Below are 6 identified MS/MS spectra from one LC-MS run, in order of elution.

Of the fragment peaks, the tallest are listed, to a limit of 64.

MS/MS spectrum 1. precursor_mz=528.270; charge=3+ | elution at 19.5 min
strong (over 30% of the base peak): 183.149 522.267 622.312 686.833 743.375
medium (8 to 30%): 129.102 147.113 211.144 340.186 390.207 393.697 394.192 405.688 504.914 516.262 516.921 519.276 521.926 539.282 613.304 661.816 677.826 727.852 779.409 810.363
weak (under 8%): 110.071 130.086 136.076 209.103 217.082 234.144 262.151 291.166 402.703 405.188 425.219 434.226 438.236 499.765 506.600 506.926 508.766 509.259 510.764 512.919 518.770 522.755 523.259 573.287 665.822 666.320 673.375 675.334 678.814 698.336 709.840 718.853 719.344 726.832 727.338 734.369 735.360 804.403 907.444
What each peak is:
147.113  y1
234.144  y2
291.166  y3
438.236  y4
539.282  y5
804.403  y7
402.703  y7 2+
622.312  y11 2+
686.833  y12 2+
743.375  y13 2+
211.144  b2
340.186  b3
779.409  b7
390.207  b7 2+
573.287  b10 2+
675.334  b12 2+
718.853  b13 2+
129.102  y1-H2O
130.086  y1-NH3
393.697  y7-H2O 2+
394.192  y7-NH3 2+
613.304  y11-H2O 2+
677.826  y12-H2O 2+
734.369  y13-H2O 2+
709.840  b13-H2O 2+
183.149  a2
522.267  prec-H2O 3+
110.071  Imm-H
Top candidate: PLEPRADQHTFGSK
Assignment confidence: 0.99
PTMs: none; Bond coverage: 9 of 13

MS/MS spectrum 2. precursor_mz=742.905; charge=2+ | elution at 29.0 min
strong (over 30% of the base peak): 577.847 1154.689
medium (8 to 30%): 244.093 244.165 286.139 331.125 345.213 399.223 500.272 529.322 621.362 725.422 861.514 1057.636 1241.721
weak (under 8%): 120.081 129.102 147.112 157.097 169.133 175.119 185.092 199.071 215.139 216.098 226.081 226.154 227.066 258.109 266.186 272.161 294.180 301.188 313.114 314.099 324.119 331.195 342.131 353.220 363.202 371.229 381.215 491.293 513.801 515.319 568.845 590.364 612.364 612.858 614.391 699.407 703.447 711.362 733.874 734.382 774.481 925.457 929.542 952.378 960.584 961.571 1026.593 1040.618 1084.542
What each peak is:
147.112  y1
491.293  y4
590.364  y5
703.447  y6
774.481  y7
861.514  y8
960.584  y9
1057.636  y10
529.322  y10 2+
1154.689  y11
577.847  y11 2+
1241.721  y12
621.362  y12 2+
244.093  b2
331.125  b3
129.102  y1-H2O
1040.618  y10-NH3
568.845  y11-H2O 2+
612.364  y12-H2O 2+
226.081  b2-H2O
227.066  b2-NH3
313.114  b3-H2O
314.099  b3-NH3
216.098  a2
157.097  int(SP-CO)
185.092  int(SP)
272.161  int(SAL)
294.180  int(PPV)
371.229  int(VSAL)
381.215  int(SPPV)
Top candidate: NESPPVSALVSRTK
Assignment confidence: 0.99
PTMs: none; Bond coverage: 10 of 13

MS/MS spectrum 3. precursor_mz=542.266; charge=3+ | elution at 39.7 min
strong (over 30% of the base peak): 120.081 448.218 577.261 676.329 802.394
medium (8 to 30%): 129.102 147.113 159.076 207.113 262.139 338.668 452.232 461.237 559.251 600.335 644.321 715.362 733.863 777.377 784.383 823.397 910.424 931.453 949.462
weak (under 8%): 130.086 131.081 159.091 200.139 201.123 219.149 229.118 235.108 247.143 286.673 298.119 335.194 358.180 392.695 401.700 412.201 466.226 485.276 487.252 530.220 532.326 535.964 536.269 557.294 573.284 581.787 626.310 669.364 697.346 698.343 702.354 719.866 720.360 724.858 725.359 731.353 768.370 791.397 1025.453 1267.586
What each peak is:
147.113  y1
262.139  y2
448.218  y3
577.261  y4
676.329  y5
338.668  y5 2+
823.397  y6
412.201  y6 2+
910.424  y7
1025.453  y8
1267.586  y10
698.343  y11 2+
733.863  y12 2+
777.377  y13 2+
159.076  b2
487.252  b5
600.335  b6
715.362  b7
358.180  b7 2+
802.394  b8
401.700  b8 2+
949.462  b9
129.102  y1-H2O
130.086  y1-NH3
559.251  y4-H2O
724.858  y12-H2O 2+
768.370  y13-H2O 2+
697.346  b7-H2O
784.383  b8-H2O
392.695  b8-H2O 2+
931.453  b9-H2O
466.226  b9-H2O 2+
131.081  a2
200.139  int(AK)
201.123  int(LD-CO)
207.113  int(SF-CO)
219.149  int(FV-CO)
229.118  int(LD)
235.108  int(SF)
247.143  int(FV)
530.220  int(VEWD)
120.081  Imm-F
159.091  Imm-W
725.359  y12-H2O 2+ 13C
Top candidate: ASAKELDSFVEWDK
Assignment confidence: 0.99
PTMs: none; Bond coverage: 13 of 13

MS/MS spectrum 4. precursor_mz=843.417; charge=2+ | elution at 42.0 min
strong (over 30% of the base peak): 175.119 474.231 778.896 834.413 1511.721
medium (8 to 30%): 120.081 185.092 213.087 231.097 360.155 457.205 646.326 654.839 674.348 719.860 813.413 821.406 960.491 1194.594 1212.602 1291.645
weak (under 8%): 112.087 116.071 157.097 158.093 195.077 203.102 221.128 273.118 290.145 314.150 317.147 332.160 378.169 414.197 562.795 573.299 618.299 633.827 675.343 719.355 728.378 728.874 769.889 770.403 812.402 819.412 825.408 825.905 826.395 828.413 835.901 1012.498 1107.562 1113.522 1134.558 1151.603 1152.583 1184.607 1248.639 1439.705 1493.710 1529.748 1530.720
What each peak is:
175.119  y1
290.145  y2
474.231  y4
573.299  y5
674.348  y6
562.795  y9 2+
654.839  y11 2+
728.378  y12 2+
778.896  y13 2+
231.097  b2
378.169  b3
1012.498  b8
1113.522  b9
1212.602  b10
1511.721  b13
158.093  y1-NH3
273.118  y2-NH3
813.413  y7-NH3
960.491  y8-NH3
1107.562  y9-NH3
719.355  y12-H2O 2+
719.860  y12-NH3 2+
769.889  y13-H2O 2+
213.087  b2-H2O
360.155  b3-H2O
457.205  b4-H2O
1194.594  b10-H2O
1291.645  b11-H2O
646.326  b11-H2O 2+
1493.710  b13-H2O
203.102  a2
1184.607  a10
834.413  prec-H2O 2+
157.097  int(PS-CO)
185.092  int(PS)
314.150  int(FPS-H2O)
332.160  int(FPS)
112.087  Imm-R-NH3
120.081  Imm-F
728.874  y12 2+ 13C
Top candidate: ETFPSFFRTVPSDR
Assignment confidence: 0.99
PTMs: none; Bond coverage: 9 of 13

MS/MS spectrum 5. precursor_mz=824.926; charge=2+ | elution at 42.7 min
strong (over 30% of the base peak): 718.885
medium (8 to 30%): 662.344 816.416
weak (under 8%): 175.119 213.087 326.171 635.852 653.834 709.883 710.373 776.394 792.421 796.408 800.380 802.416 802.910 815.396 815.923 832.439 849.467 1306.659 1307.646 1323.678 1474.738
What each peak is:
175.119  y1
849.467  y7
1323.678  y11
662.344  y11 2+
718.885  y12 2+
776.394  y13 2+
213.087  b2
326.171  b3
800.380  b7
1474.738  b13
832.439  y7-NH3
1306.659  y11-NH3
653.834  y11-NH3 2+
709.883  y12-H2O 2+
710.373  y12-NH3 2+
815.923  prec-H2O 2+
816.416  prec-NH3 2+
Top candidate: PDIPTFEGLSFRNR
Assignment confidence: 0.90
PTMs: none; Bond coverage: 5 of 13

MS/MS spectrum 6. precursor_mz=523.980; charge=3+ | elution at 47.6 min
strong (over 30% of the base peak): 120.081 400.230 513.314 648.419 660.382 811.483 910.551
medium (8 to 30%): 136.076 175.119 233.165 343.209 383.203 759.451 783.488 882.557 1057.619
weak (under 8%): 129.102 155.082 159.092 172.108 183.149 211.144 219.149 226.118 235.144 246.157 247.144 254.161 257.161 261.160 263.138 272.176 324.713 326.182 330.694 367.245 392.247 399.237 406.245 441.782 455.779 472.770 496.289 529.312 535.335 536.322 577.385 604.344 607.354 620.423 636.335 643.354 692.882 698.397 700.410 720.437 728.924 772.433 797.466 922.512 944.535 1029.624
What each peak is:
175.119  y1
246.157  y2
343.209  y3
172.108  y3 2+
400.230  y4
513.314  y5
257.161  y5 2+
660.382  y6
330.694  y6 2+
759.451  y7
922.512  y8
728.924  y13 2+
211.144  b2
367.245  b3
577.385  b5
648.419  b6
324.713  b6 2+
811.483  b7
406.245  b7 2+
910.551  b8
455.779  b8 2+
1057.619  b9
529.312  b9 2+
326.182  y3-NH3
383.203  y4-NH3
496.289  y5-NH3
643.354  y6-NH3
183.149  a2
620.423  a6
783.488  a7
882.557  a8
1029.624  a9
155.082  int(GP)
219.149  int(VF-CO)
226.118  int(GPA)
233.165  int(FL-CO)
235.144  int(YV-CO)
247.144  int(VF)
254.161  int(PR)
261.160  int(FL)
263.138  int(YV)
535.335  int(PRPLA)
698.397  int(PRPLAY)
120.081  Imm-F
136.076  Imm-Y
Top candidate: IPRPLAYVFLGPAR
Assignment confidence: 0.99
PTMs: none; Bond coverage: 12 of 13

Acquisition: Sample conditions: run type: standard. Fragmentation used: HCD. Sample: chemically synthesised peptides.